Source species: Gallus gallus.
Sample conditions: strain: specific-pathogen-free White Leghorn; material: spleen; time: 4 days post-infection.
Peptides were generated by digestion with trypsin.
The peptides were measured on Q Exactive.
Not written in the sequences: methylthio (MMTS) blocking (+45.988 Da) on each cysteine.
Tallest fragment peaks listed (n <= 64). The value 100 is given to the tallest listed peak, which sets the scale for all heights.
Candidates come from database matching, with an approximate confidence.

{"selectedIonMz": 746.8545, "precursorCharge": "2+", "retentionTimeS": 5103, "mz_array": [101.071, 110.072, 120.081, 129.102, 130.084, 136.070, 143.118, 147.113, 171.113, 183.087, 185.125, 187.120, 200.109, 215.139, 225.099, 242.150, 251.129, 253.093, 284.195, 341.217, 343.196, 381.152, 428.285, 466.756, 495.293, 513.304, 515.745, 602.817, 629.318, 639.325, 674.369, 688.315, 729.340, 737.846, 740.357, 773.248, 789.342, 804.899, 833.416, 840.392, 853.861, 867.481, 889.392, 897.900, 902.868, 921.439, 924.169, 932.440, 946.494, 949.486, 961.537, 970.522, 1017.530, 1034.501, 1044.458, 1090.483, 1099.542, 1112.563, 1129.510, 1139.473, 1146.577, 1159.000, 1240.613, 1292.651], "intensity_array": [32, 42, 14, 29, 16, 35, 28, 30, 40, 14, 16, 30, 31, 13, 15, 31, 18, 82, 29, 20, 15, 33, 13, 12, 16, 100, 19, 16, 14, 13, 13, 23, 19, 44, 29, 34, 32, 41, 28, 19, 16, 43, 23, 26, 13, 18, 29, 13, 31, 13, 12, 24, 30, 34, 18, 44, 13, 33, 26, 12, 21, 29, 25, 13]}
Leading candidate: DHQYQFLEDAVK (99%)
Error: -3.3 ppm
Cleavages seen: 6 of 11
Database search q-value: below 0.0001
Order taken from the database: D1-H2, Q5-F6, E8-V11
Peak assignments: 147.11 -> y1 +K; 674.37 -> y6; 949.49 -> y8 +QF; 1112.56 -> y9 +Y; 1240.61 -> y10 +Q; 253.09 -> b2 +DH; 381.15 -> b3 +Q; 932.44 -> b7; 129.10 -> y1-H2O; 130.08 -> y1-NH3; 1044.46 -> b8-NH3; 225.10 -> a2; 737.85 -> precursor-H2O²⁺; 101.07 -> immonium Q; 110.07 -> immonium H; 120.08 -> immonium F